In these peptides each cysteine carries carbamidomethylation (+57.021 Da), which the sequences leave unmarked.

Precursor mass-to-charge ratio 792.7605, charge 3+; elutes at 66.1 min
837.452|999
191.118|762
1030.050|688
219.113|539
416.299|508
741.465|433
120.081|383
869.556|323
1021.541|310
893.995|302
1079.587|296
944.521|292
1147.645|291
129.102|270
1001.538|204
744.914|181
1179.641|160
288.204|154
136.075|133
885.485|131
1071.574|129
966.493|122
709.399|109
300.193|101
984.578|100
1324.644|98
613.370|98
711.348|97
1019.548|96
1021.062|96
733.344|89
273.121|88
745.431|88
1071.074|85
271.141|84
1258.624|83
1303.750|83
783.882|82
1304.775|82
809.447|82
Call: AFVGNTIGQANGVYDKPLDLRK, 99%
Mods: none; Precursor mass error: -0.0 ppm; Intensity explained: 83%; Cleavages seen: 14 of 21; Organism: Pisum sativum; Order not shown by the fragments: A1-F2, G8-Q9, G12-V13, P17-D19, L20-K22
Identified fragments: 416.299 [y3] | 741.465 [y6] | 869.556 [y7] | 984.578 [y8] | 1147.645 [y9] | 1303.750 [y11] | 709.399 [y12²⁺] | 744.914 [y13²⁺] | 837.452 [y15²⁺] | 893.995 [y16²⁺] | 944.521 [y17²⁺] | 1001.538 [y18²⁺] | 1030.050 [y19²⁺] | 1079.587 [y20²⁺] | 219.113 [b2] | 129.102 [y1-H2O] | 885.485 [y16-NH3²⁺] | 1021.541 [y19-NH3²⁺] | 1071.074 [y20-NH3²⁺] | 191.118 [a2] | 271.141 [internal VGN] | 273.121 [internal GNT] | 120.081 [imm. F] | 136.075 [imm. Y] | 1071.574 [y20-NH3²⁺ 13C]

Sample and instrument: The sample material stems from Lathyrus oleraceus. Experimental condition: material: chloroplast membrane fraction; extract: sucrose gradient membrane fraction, in-gel tryptic digest. The sample was digested using trypsin. Analysis was carried out on Orbitrap Eclipse.